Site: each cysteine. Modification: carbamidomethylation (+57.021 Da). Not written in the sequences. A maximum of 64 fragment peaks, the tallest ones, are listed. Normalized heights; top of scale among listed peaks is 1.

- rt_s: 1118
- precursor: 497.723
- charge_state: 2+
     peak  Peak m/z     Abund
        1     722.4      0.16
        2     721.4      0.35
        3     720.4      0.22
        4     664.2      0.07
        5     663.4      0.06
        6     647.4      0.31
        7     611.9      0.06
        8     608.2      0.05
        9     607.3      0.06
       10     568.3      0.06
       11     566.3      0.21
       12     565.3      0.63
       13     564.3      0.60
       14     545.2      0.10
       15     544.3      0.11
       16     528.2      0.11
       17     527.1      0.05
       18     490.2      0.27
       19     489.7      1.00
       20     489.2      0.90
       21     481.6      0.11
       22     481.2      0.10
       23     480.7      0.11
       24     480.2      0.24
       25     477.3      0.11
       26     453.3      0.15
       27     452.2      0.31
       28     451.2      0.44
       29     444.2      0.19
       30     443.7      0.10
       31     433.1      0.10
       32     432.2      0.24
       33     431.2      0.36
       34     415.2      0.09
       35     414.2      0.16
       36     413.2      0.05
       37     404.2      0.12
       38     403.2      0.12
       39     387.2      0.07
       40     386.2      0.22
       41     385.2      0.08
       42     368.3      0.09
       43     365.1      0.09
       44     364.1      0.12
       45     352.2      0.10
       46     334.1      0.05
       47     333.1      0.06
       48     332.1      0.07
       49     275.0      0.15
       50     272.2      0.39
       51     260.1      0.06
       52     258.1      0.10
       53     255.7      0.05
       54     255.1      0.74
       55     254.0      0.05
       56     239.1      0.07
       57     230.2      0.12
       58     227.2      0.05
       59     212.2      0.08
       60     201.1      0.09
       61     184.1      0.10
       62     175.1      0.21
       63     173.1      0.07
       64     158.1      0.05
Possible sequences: {"CNGVISCGK": 0.99}
Bonds covered: 5 of 8 | Residues whose order the peaks leave open: C1-N2, C7-K9
Assigned peaks:
258.1 b(2)-NH3
275.0 b(2)
332.1 b(3)
364.1 y(3)
403.2 a(4)
413.2 b(4)-H2O
414.2 b(4)-NH3
431.2 b(4)
451.2 y(4)
489.2 parent-H2O++
489.7 parent-NH3++
544.3 b(5)
564.3 y(5)
663.4 y(6)
720.4 y(7)

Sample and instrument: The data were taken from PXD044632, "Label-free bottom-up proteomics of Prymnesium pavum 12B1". Derived from Prymnesium parvum. Conditions of this sample: strain: 12B1; material: lyophilized cell pellet; extract: tryptic peptides (urea/SDS lysate). The protease here was trypsin. Instrument and fragmentation method: Orbitrap Fusion, CID. Expect fragment mass errors of up to 0.5 m/z.